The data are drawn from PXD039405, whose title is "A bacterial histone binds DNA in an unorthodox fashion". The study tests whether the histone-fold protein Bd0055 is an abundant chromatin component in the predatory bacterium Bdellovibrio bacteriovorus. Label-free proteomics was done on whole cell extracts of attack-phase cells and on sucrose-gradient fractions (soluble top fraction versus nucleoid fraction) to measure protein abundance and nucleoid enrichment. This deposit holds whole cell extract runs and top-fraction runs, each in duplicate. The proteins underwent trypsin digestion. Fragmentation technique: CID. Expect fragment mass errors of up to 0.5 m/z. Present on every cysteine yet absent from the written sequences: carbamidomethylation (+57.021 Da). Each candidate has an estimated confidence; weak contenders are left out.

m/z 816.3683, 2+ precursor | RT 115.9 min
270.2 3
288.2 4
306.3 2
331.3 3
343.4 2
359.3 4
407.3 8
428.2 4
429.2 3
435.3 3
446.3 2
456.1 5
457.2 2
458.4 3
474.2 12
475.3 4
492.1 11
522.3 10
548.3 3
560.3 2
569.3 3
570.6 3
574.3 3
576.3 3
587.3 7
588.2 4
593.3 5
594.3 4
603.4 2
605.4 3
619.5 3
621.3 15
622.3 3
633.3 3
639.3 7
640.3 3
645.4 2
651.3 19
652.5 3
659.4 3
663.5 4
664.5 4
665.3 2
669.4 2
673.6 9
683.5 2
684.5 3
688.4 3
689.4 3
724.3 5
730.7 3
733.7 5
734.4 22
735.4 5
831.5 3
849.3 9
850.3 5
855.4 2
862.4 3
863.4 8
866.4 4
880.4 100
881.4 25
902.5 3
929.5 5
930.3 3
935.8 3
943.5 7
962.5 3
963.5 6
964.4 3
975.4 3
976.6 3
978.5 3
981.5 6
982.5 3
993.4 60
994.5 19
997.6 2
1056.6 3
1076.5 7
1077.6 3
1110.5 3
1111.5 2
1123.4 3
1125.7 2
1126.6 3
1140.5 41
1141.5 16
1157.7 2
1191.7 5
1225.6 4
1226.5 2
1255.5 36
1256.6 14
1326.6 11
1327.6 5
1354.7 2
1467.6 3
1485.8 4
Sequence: FGTADFINDEDM[Oxidation]LK (0.99)
PTMs: oxidation on M12
Theoretical neutral mass: 1630.7185 Da
Matched intensity: 66%
Bonds covered: 10 of 13
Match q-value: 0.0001
Stretches of unproven order: F1-T3, M12-L13
Annotation: b3-H2O at 288.2 | y3 at 407.3 | b5-H2O at 474.2 | b5-H2O 13C at 475.3 | b5 at 492.1 | y4 at 522.3 | b6-H2O at 621.3 | y5-H2O at 633.3 | b6 at 639.3 | b6 13C at 640.3 | y5 at 651.3 | b8-NH3 at 849.3 | b8-NH3 13C at 850.3 | y7-H2O at 862.4 | y7-NH3 at 863.4 | b8 at 866.4 | y7 at 880.4 | y7 13C at 881.4 | b9-H2O at 963.5 | b9 at 981.5 | b9 13C at 982.5 | y8 at 993.4 | y8 13C at 994.5 | b10 at 1110.5 | b10 13C at 1111.5 | y9 at 1140.5 | y9 13C at 1141.5 | b11 at 1225.6 | b11 13C at 1226.5 | y10 at 1255.5 | y10 13C at 1256.6 | y11 at 1326.6 | y11 13C at 1327.6 | b13 at 1485.8